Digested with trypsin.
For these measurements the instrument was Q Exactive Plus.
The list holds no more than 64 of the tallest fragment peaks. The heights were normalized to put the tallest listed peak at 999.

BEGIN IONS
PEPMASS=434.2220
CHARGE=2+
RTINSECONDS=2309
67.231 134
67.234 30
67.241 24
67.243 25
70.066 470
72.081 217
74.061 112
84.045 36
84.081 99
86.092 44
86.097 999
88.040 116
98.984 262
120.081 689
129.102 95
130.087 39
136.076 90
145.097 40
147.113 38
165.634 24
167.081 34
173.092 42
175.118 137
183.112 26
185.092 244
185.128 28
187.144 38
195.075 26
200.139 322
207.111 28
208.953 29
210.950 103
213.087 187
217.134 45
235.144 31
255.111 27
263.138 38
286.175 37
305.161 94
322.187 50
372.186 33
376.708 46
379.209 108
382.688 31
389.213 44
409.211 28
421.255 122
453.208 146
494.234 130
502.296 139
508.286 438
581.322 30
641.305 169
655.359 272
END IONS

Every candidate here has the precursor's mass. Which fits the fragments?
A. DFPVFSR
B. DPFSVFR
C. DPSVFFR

Which one? B, DPFSVFR. Matches among the b and y ions: 4 for A, 7 for B and 5 for C.

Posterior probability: 99%
Explained peaks: y1 at 175.118 | y2 at 322.187 | y3 at 421.255 | y4 at 508.286 | y5 at 655.359 | y6 2+ at 376.708 | b2 at 213.087 | y2-NH3 at 305.161 | b2-H2O at 195.075 | a1 at 88.040 | a2 at 185.092 | Imm-P at 70.066 | Imm-V at 72.081 | Imm-F at 120.081